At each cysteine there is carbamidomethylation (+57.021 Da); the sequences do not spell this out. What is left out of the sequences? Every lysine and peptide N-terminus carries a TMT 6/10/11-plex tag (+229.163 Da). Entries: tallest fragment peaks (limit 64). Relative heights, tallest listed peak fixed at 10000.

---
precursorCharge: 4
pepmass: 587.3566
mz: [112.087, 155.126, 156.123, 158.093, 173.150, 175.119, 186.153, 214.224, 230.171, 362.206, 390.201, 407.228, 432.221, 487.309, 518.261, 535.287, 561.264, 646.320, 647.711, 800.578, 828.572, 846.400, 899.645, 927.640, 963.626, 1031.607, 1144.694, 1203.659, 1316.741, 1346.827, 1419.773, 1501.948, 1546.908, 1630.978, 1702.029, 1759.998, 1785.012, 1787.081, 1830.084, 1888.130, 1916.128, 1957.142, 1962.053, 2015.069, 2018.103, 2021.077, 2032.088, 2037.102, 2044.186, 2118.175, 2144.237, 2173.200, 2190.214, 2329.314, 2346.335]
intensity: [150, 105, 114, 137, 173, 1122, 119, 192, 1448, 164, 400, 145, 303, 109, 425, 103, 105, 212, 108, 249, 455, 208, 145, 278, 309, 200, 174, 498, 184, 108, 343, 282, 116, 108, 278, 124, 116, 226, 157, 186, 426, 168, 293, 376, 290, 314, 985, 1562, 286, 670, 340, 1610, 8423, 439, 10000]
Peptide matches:
- AKGLVPEDDTKEK 0.90
Mods: only the fixed ones | Elemental formula: C93[13C]16H184N20[15N]4O31 | Calculated monoisotopic mass: 2345.3978 Da | Mass error: -0.2 ppm | Matched intensity: 9% | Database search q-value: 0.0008 | Protein: Splicing factor 3A subunit 1 (SF3A1, Q15459) | Protein's organism: Homo sapiens
Fragment matches: 963.626 = y4 | 1419.773 = y8 | 828.572 = b4 | 927.640 = b5 | 487.309 = y2-H2O | 800.578 = a4 | 899.645 = a5 | 230.171 = intact tag

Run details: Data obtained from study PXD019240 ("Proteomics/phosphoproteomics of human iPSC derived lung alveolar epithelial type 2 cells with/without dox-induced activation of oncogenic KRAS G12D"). Sample: Homo sapiens. Experimental condition: strain: iPSC line with NKX2-1 GFP and SFTPC tdTomato reporters; material: iPSC-derived alveolar epithelial type 2 cells; genotype: doxycycline-inducible KRAS G12D in AAVS1; extract: whole proteome; tmt mix: doxycycline vs vehicle. Digestion protease: trypsin. Data acquired on Q Exactive HF-X. Peaks come from MaxQuant's processed lists, in which most multiply charged fragments are given as 1+.